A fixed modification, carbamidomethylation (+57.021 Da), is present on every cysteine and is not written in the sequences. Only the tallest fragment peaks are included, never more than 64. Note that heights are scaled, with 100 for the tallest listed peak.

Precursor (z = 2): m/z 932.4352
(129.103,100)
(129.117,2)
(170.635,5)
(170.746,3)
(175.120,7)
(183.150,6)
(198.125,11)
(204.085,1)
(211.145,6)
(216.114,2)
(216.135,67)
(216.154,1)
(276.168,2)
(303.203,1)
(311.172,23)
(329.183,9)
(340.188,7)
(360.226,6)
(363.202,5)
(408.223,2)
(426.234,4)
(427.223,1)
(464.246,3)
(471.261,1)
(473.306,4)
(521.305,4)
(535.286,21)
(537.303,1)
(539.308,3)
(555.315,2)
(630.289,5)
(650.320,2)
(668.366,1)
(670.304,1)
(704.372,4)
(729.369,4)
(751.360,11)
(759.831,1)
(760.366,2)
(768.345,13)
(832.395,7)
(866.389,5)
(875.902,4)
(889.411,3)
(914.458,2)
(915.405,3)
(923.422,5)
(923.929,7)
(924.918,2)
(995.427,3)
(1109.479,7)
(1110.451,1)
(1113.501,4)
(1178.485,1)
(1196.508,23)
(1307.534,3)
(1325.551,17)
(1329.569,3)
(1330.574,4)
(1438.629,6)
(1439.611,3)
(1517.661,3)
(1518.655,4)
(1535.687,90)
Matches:
1. [Acetyl]-ASKPLESNEDTDATSTR, 99%
Mods: acetylation on the N-terminus
Formula: C74H122N22O34
Calculated monoisotopic mass: 1862.8494 Da
Explained intensity: 72%
Backbone bonds with an ion: 16 of 16
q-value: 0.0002
From protein: peptidylprolyl isomerase (NEMVEDRAFT_v1g183679, A7RZA5)
Protein's organism: Nematostella vectensis
Stretches of unproven order: none
Matched peaks:
| m/z | ion |
|---|---|
| 175.120 | y1 |
| 183.150 | internal PL-CO |
| 198.125 | internal SK-H2O |
| 211.145 | internal PL |
| 216.135 | internal SK |
| 276.168 | y2 |
| 311.172 | b3-H2O |
| 329.183 | b3 |
| 340.188 | internal PLE |
| 363.202 | y3 |
| 408.223 | b4-H2O |
| 426.234 | b4 |
| 427.223 | internal PLES |
| 464.246 | y4 |
| 521.305 | b5-H2O |
| 535.286 | y5 |
| 650.320 | y6 |
| 668.366 | b6 |
| 670.304 | internal PLESNE |
| 751.360 | y7 |
| 759.831 | y14-NH3 2+ |
| 768.345 | y14 2+ |
| 832.395 | y15 2+ |
| 866.389 | y8 |
| 875.902 | y16 2+ |
| 923.422 | prec-H2O 2+ |
| 923.929 | prec-NH3 2+ |
| 995.427 | y9 |
| 1109.479 | y10 |
| 1113.501 | b10 |
| 1178.485 | y11-H2O |
| 1196.508 | y11 |
| 1307.534 | y12-H2O |
| 1325.551 | y12 |
| 1329.569 | b12 |
| 1330.574 | b12 isotope |
| 1438.629 | y13 |
| 1517.661 | y14-H2O |
| 1518.655 | y14-NH3 |
| 1535.687 | y14 |

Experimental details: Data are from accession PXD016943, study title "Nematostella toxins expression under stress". Sample species: Nematostella vectensis. Conditions of this sample: material: whole polyps (3 females pooled); strain: North Carolina population; treatment: control (20 °C, normal conditions). The proteins were cleaved with trypsin. MS2 spectra: HCD, acquired on Q Exactive.